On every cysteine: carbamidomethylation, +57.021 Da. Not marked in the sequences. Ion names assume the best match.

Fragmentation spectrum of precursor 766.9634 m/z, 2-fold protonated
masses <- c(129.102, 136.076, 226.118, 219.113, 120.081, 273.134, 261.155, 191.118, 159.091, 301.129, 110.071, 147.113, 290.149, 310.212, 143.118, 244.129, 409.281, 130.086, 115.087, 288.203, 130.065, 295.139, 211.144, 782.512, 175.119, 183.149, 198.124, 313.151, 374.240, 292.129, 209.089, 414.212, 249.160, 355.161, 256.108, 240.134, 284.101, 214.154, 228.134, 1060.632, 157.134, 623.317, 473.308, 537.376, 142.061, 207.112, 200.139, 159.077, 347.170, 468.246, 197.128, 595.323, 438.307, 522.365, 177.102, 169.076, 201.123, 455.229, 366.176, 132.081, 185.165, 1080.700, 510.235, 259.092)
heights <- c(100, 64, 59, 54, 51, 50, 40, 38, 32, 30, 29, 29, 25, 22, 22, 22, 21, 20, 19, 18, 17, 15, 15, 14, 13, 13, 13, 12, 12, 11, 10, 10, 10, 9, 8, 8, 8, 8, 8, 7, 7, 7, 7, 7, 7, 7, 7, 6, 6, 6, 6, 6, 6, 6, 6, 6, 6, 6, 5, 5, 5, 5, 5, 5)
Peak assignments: 120.08 imm(F) | 129.10 y1-18 | 130.09 y1-17 | 136.08 imm(Y) | 147.11 y1 | 191.12 a2 | 219.11 b2 | 244.13 y2-17 | 261.16 y2 | 290.15 b3 | 292.13 int. AYG | 310.21 int. PIV | 374.24 y3 | 409.28 int. PIVV | 438.31 int. KPIV | 473.31 y4 | 510.24 b5 | 522.37 int. PIVVI | 595.32 a6 | 623.32 b6 | 782.51 y7
Top candidate: AFAYGLKPIVVINK [0.99]
Calculated monoisotopic mass: 1531.9126 Da
Share of listed intensity explained: 50%
Protein match: Large ribosomal subunit assembly factor BipA (bipA, P0A3B3)
Location: 116-129

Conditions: The material is from Escherichia coli. The digest was prepared with trypsin. Instrument: Q Exactive (fragmentation by HCD).